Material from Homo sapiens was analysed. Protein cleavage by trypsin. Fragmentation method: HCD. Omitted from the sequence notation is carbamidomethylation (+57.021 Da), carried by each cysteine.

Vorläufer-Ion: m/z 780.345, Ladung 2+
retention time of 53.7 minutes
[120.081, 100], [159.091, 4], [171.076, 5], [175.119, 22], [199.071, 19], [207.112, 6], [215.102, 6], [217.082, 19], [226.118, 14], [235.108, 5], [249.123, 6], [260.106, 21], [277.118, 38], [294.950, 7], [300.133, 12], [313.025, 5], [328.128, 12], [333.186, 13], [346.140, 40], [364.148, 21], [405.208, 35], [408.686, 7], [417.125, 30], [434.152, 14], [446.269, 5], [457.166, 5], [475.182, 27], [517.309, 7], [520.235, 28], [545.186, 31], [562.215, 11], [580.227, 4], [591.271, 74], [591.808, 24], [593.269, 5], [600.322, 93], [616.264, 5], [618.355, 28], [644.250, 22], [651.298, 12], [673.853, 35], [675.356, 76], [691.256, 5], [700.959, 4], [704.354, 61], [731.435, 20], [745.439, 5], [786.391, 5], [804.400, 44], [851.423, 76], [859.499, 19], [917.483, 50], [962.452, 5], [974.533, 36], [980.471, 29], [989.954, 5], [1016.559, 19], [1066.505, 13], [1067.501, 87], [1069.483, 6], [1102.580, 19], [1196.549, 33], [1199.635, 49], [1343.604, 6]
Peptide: ESFESQ[+0.9840]FLADTER (0.99)
Molecular formula: C67H98N16O27 | Calculated mass: 1558.6787 Da | Share of listed intensity explained: 49% | Bonds covered: 10 of 12 | Species: Homo sapiens | Neutral mass: 1558.675 Da | Order taken from the database: E1-S2, T11-E12
Annotated peaks:
m/z 120.081: immonium F
m/z 175.119: y_1
m/z 199.071: b_2-H2O
m/z 207.112: internal SF-CO
m/z 217.082: b_2
m/z 235.108: internal SF
m/z 249.123: internal FE-CO
m/z 277.118: internal FE
m/z 346.140: b_3-H2O
m/z 364.148: b_3
m/z 405.208: y_3
m/z 475.182: b_4-H2O
m/z 520.235: y_4
m/z 562.215: b_5-H2O
m/z 580.227: b_5
m/z 591.271: y_5
m/z 691.256: b_6-H2O
m/z 704.354: y_6
m/z 851.423: y_7
m/z 962.452: y_8-H2O
m/z 980.471: y_8
m/z 1067.501: y_9
m/z 1196.549: y_10
m/z 1343.604: y_11